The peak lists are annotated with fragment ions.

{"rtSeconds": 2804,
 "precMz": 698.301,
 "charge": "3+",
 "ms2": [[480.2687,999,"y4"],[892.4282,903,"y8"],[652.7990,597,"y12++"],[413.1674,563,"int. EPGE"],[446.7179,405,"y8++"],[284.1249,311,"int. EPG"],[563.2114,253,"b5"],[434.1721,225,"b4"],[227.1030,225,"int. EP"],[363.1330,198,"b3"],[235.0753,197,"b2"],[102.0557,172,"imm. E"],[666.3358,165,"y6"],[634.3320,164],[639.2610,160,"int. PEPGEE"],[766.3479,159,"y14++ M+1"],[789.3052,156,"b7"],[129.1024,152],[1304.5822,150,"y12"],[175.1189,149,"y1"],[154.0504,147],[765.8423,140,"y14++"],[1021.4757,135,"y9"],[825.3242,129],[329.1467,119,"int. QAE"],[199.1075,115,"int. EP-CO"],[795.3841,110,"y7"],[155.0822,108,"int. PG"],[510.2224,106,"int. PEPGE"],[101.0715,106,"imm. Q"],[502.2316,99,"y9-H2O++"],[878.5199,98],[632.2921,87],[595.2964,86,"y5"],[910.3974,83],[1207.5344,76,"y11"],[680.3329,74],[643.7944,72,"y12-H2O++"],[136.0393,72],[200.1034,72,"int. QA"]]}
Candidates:
#1 SM(+15.99)QAEPEPGEEPEADPHAR (confidence 99%)
PTMs: oxidation on M2 | Theoretical neutral mass: 2091.8804 Da | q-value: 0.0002 | Neutral mass: 2091.881 Da | Order not shown by the fragments: S1-M2, P6-E7, G9-E10, P16-A18

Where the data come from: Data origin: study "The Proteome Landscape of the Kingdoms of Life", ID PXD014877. Sample details: organism: Gallus gallus; fraction: high-pH fraction 7. The protein sample was treated with trypsin for digestion. Measured on Q Exactive (HCD).